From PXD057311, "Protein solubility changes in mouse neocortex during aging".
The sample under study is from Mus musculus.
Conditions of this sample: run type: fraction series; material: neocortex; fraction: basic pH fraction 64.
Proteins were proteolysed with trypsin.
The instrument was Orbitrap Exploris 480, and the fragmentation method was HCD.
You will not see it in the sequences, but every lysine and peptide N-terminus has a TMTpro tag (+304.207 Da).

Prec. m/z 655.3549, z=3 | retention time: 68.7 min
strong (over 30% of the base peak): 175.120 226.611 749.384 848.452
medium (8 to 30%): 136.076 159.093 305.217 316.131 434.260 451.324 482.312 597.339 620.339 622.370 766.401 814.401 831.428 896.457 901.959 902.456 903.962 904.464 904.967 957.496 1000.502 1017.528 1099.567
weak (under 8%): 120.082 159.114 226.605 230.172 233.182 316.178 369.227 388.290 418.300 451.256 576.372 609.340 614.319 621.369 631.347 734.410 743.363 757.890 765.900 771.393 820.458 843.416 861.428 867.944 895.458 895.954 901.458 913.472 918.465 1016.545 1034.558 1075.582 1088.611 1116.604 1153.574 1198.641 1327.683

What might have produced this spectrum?
EWEVVSVAEYHRR - 99%

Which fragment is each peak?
{"175.120": "y1", "631.347": "y4", "316.178": "y4++", "831.428": "y6", "1017.528": "y8", "1116.604": "y9", "765.900": "y12++", "434.260": "b1", "620.339": "b2", "749.384": "b3", "848.452": "b4", "1034.558": "b6", "451.256": "y3-NH3", "614.319": "y4-NH3", "743.363": "y5-NH3", "814.401": "y6-NH3", "913.472": "y7-NH3", "1000.502": "y8-NH3", "1099.567": "y9-NH3", "1198.641": "y10-NH3", "1327.683": "y11-NH3", "1016.545": "b6-H2O", "820.458": "a4", "316.131": "internal WE", "136.076": "imm(Y)", "159.093": "imm(W)", "305.217": "tag ion", "766.401": "y12++ iso1"}

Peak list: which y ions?
y1, y4, y6, y8, y9 and y12.